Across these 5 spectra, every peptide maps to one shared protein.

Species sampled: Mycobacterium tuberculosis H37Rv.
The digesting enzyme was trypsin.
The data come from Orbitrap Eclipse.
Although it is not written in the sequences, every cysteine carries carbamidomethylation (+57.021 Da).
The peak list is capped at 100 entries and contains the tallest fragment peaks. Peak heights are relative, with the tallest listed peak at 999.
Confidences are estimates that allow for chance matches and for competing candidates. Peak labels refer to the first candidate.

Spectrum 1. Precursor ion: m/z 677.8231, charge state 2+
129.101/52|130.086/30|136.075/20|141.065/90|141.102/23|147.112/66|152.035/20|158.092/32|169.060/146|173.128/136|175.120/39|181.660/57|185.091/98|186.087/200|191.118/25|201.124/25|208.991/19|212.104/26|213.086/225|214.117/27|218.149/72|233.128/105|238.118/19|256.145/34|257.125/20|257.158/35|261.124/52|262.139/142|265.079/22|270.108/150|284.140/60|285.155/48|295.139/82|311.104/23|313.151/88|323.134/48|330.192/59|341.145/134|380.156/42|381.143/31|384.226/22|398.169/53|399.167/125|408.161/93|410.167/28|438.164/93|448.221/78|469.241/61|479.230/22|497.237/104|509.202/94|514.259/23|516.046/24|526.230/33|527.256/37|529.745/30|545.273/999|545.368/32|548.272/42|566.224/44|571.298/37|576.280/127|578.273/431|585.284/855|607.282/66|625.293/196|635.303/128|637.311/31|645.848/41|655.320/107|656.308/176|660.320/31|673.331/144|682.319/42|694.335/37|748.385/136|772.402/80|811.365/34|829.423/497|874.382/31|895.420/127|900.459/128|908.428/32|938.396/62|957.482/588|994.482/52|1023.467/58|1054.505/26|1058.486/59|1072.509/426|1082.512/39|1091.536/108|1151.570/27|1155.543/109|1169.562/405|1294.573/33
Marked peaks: y1 +K = 147.112, y2 +D = 262.139, y3 +W = 448.221, y4 +P = 545.273, y5 +Q = 673.331, y6 +V = 772.402, y7 +G = 829.423, y8 +A = 900.459, y9 +G = 957.482, y10 +D = 1072.509, y11 +P = 1169.562, y11(2+) = 585.284, b2 +AN = 186.087, b4 +PD = 398.169, b6 +GA = 526.230, b8 +GV = 682.319, y1-18 = 129.101, y1-17 = 130.086, y5-18 = 655.320, y5-17 = 656.308, y10-18 = 1054.505, y11-18(2+) = 576.280, b2-17 = 169.060, b4-18 = 380.156, b4-17 = 381.143, b5-17 = 438.164, b6-17 = 509.202, b7-17 = 566.224, a2 = 158.092, internal PD-28 = 185.091, internal NP = 212.104, internal PD = 213.086, internal PW-28 = 256.145, internal PDG = 270.108, internal PW = 284.140, internal GVQ = 285.155, internal PDGA = 341.145, internal PWD = 399.167, internal PDGAGV = 497.237
Interpretation: ANPDGAGVQPWDK (prob. 0.99)

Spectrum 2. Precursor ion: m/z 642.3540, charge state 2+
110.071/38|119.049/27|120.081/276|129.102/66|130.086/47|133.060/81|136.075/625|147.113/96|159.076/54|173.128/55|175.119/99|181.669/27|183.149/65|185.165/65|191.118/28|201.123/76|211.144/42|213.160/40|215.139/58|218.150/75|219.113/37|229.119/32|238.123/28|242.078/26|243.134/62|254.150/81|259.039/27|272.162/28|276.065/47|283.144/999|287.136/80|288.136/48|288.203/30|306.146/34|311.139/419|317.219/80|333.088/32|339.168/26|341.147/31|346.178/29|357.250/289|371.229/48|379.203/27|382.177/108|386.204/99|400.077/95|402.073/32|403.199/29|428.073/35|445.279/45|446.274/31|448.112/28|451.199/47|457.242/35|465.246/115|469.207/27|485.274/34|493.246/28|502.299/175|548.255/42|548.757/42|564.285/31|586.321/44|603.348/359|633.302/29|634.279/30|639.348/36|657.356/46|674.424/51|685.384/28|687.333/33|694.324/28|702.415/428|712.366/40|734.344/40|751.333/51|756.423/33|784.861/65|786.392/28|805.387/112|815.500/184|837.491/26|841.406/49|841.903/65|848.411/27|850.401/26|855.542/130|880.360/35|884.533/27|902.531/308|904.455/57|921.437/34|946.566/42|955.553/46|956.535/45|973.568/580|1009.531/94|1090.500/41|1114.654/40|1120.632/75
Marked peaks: y1 +K = 147.113, y2 +A = 218.150, y3 +V = 317.219, y4 +Q = 445.279, y5 +G = 502.299, y6 +T = 603.348, y7 +V = 702.415, y8 +L = 815.500, y9 +S = 902.531, y10 +A = 973.568, y11 +F = 1120.632, b2 +YF = 311.139, b3 +A = 382.177, b4 +S = 469.207, y1-18 = 129.102, y1-17 = 130.086, y2-17 = 201.123, y5-17 = 485.274, y6-17 = 586.321, y7-17 = 685.384, y10-18 = 955.553, y10-17 = 956.535, b4-18 = 451.199, b5-18 = 564.285, a2 = 283.144, internal AS = 159.076, internal LV-28 = 185.165, internal FA-28 = 191.118, internal LV = 213.160, internal FA = 219.113, internal ASL-18 = 254.150, internal ASL = 272.162, internal TGQ = 287.136, internal FAS-18 = 288.136, internal FAS = 306.146, internal ASLV = 371.229, internal VTGQ = 386.204, imm. F = 120.081, imm. Y = 136.075
Interpretation: YFASLVTGQVAK (prob. 0.99)
Looks chimeric with: DCGDYFAVPIK (2+, m/z 642.80): b2 = 276.065, b3 = 333.088, y3 = 357.250, b4 = 448.112, y6 = 674.424, y7 = 837.491, y9 = 1009.531

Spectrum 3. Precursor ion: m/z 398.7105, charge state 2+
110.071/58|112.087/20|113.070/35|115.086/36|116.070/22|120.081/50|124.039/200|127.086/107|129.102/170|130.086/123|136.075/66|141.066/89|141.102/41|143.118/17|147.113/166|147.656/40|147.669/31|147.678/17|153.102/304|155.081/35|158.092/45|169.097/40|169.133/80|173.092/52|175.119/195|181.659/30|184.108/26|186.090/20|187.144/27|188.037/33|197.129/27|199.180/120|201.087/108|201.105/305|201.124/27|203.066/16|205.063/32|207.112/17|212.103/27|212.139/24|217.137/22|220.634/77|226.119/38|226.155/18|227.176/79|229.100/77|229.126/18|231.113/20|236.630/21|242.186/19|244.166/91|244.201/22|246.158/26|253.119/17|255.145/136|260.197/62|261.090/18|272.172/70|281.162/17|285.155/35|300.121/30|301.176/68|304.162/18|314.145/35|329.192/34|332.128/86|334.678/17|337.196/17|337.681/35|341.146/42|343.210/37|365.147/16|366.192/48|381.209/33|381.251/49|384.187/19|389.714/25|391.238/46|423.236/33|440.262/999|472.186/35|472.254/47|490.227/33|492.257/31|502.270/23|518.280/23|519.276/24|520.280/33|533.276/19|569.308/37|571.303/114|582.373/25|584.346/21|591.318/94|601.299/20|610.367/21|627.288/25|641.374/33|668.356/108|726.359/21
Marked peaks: y1 +R = 175.119, y2 +P = 272.172, y3 +A = 343.210, y4 +P = 440.262, y4(2+) = 220.634, y5 +M = 571.303, y6 +P = 668.356, y6(2+) = 334.678, b3 +GAP = 226.119, y1-17 = 158.092, y2-17 = 255.145, y4-17 = 423.236, imm. R-17 = 112.087
Interpretation: GAPMPAPR (prob. 0.99)

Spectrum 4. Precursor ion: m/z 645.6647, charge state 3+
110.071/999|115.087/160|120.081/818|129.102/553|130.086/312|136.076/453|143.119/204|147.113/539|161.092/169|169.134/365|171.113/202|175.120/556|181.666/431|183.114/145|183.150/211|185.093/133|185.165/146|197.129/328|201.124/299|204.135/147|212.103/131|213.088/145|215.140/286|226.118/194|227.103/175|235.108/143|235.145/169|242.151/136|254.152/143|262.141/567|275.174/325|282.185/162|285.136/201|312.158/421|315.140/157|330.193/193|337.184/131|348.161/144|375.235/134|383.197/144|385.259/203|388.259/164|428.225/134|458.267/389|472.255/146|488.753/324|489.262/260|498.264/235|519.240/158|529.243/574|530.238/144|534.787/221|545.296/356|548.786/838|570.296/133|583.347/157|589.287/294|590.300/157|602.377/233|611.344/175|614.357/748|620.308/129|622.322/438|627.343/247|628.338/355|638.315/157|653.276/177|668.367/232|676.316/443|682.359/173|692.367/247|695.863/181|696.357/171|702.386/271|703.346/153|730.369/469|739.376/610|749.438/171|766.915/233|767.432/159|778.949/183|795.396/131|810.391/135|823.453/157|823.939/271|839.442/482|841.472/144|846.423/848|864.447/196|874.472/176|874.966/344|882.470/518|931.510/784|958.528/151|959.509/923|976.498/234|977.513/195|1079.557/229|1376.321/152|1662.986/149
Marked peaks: y1 +K = 147.113, y2 +D = 262.141, y4 +PV = 458.267, y5 +S = 545.296, y6 +F = 692.367, y7 +F = 839.442, y8 +H = 976.498, y8(2+) = 488.753, b4 = 529.243, b5 +F = 676.316, b7 +IG = 846.423, b8 +I = 959.509, b9(2+) +H = 548.786, b10(2+) +F = 622.322, b11(2+) +F = 695.863, b12(2+) +S = 739.376, y1-18 = 129.102, y1-17 = 130.086, b9-17 = 1079.557, b12-18(2+) = 730.369, a8 = 931.510, internal PVD = 312.158, internal HFFS = 519.240, imm. H = 110.071, imm. F = 120.081
Interpretation: RQEDFIGIHFFSPVDK (prob. 0.99)

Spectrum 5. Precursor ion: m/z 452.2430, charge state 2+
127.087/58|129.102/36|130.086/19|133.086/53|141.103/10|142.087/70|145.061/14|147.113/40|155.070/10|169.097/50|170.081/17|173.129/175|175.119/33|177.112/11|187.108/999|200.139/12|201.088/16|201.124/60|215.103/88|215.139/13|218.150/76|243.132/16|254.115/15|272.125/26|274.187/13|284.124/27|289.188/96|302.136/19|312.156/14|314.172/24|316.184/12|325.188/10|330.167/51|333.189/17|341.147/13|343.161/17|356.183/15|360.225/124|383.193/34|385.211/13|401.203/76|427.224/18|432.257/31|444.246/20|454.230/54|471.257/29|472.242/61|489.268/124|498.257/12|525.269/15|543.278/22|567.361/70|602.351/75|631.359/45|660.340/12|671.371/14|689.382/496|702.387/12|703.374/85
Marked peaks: y1 +K = 147.113, y2 +A = 218.150, y3 +A = 289.188, y4 +A = 360.225, y5 +E = 489.268, y6 +L = 602.351, y7 +S = 689.382, b2 +DV = 215.103, b3 +S = 302.136, y1-18 = 129.102, y1-17 = 130.086, y2-18 = 200.139, y2-17 = 201.124, y5-18 = 471.257, y5-17 = 472.242, y7-18 = 671.371, b3-18 = 284.124, a2 = 187.108, internal EA = 201.088, internal LE-28 = 215.139, internal LE = 243.132, internal EAA-18 = 254.115, internal EAA = 272.125, internal SLE-18 = 312.156, internal LEA = 314.172, internal SLE = 330.167, internal EAAA = 343.161, internal LEAA = 385.211, internal SLEA = 401.203
Interpretation: DVSLEAAAK (prob. 0.99)

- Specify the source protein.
  Probable fatty oxidation protein FadB (fadB, O53872).

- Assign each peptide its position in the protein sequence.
  ANPDGAGVQPWDK (211-223), GAPMPAPR (255-262), YFASLVTGQVAK (286-297), DVSLEAAAK (355-363), RQEDFIGIHFFSPVDK (454-469).

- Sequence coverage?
  58 of 720 residues covered (8%).